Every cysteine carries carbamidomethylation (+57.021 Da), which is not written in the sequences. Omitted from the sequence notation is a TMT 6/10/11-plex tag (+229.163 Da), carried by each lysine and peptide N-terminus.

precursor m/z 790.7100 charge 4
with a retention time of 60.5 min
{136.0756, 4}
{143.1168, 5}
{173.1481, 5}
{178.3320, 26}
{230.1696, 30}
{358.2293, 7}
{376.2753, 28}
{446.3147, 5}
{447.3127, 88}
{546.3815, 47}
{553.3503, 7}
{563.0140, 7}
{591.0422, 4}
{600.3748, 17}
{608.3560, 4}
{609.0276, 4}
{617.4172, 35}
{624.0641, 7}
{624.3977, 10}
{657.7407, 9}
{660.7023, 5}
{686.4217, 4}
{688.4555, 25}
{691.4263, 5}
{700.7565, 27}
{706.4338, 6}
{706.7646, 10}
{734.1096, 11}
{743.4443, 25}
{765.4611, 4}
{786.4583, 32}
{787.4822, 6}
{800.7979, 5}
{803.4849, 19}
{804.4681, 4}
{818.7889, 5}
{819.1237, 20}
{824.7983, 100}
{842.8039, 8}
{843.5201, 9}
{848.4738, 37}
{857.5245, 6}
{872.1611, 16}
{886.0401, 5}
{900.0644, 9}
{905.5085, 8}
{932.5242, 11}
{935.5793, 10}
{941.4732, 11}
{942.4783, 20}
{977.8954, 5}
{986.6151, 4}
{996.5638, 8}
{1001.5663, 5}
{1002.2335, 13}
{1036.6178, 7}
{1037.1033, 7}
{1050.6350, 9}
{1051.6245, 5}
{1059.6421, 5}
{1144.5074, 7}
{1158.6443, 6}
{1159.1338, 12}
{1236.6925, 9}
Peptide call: QLEEKEKLLATEQEDAAVAK (confidence 99%)
Theoretical neutral mass: 3158.8210 Da
Protein's organism: Homo sapiens
Precursor neutral mass: 3158.811 Da
Residues the ladder does not order: L2-E6, K7-L8
Explained peaks: 230.1696 cleaved tag, 358.2293 b1, 376.2753 y1, 447.3127 y2, 546.3815 y3, 600.3748 b9+++, 608.3560 b6++, 617.4172 y4, 624.0641 b10+++, 624.3977 b10+++ M+1, 657.7407 b11+++, 688.4555 y5, 700.7565 b12+++, 743.4443 b13+++, 786.4583 b14+++, 803.4849 y6, 824.7983 b15+++, 843.5201 b8++, 848.4738 b16+++, 872.1611 b17+++, 900.0644 b9++, 932.5242 y7, 935.5793 b10++, 1050.6350 b12++, 1236.6925 b15++

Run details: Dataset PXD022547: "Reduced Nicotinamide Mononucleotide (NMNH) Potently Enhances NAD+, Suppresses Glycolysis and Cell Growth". Sample organism: Homo sapiens. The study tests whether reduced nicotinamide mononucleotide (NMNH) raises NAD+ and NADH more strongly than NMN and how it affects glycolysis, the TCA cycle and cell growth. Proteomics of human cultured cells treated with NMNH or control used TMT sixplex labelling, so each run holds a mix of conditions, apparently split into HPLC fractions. The sample: material: cultured cells. Enzyme used for proteolysis: trypsin. For these measurements the instrument was Orbitrap Fusion Lumos and fragmentation was done by HCD.